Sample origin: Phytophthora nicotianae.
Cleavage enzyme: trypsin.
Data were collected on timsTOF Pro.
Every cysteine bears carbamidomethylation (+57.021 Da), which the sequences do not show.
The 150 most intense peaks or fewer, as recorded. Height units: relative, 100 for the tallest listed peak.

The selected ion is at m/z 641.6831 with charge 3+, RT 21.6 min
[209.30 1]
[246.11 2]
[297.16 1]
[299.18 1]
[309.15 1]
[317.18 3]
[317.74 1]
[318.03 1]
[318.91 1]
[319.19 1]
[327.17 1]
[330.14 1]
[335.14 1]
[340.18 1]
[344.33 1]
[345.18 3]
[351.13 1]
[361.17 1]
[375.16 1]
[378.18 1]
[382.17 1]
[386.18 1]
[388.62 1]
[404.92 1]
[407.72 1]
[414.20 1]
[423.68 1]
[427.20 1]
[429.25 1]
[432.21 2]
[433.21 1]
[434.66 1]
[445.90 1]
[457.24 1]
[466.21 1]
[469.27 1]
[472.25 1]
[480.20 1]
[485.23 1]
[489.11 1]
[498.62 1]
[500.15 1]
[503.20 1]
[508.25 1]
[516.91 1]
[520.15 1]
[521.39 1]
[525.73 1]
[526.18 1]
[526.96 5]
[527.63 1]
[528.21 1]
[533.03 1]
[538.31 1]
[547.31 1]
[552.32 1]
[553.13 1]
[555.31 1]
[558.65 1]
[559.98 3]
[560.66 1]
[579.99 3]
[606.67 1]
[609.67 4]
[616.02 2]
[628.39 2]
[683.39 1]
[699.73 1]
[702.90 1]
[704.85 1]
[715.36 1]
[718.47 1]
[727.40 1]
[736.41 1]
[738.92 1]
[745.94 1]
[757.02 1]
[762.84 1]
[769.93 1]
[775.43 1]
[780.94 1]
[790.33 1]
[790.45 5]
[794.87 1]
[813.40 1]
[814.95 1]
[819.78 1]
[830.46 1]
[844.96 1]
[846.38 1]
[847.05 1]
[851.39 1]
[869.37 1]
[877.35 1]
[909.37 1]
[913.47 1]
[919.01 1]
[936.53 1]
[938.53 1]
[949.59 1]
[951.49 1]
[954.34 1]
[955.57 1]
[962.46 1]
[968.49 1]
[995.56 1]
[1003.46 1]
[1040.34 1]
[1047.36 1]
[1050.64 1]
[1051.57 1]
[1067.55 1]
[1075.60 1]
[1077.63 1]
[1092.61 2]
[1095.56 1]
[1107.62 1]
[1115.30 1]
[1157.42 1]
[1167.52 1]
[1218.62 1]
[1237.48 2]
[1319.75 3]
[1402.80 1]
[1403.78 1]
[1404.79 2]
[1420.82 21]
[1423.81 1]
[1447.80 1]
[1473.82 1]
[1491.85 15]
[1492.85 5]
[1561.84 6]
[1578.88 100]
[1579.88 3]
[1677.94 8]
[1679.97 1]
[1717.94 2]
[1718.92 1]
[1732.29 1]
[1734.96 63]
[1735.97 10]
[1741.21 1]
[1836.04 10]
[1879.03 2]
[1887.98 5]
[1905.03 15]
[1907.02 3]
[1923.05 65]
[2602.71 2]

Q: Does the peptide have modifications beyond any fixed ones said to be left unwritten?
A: No modification to report.

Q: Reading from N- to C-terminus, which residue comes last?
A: It is arginine (R).

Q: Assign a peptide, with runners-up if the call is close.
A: STGVSATNLHVLDRPLSR [secure, 99%]

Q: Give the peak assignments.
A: 246.11 (b3), 317.18 (a4), 327.17 (b4-H2O), 345.18 (b4), 414.20 (b5-H2O), 432.21 (b5), 485.23 (b6-H2O), 538.31 (y9-NH3(2+)), 628.39 (y5), 780.94 (y14-H2O(2+)), 813.40 (b9-H2O), 830.46 (y15-H2O(2+)), 938.53 (y8-NH3), 955.57 (y8), 968.49 (b10), 1067.55 (b11), 1075.60 (y9-NH3), 1092.61 (y9), 1319.75 (y11), 1402.80 (y12-H2O), 1403.78 (y12-NH3), 1420.82 (y12), 1473.82 (y13-H2O), 1491.85 (y13), 1492.85 (y13+i), 1561.84 (y14-NH3), 1578.88 (y14), 1579.88 (y14+i), 1677.94 (y15), 1717.94 (y16-NH3), 1734.96 (y16), 1735.97 (y16+i), 1836.04 (y17), 1923.05 (prec)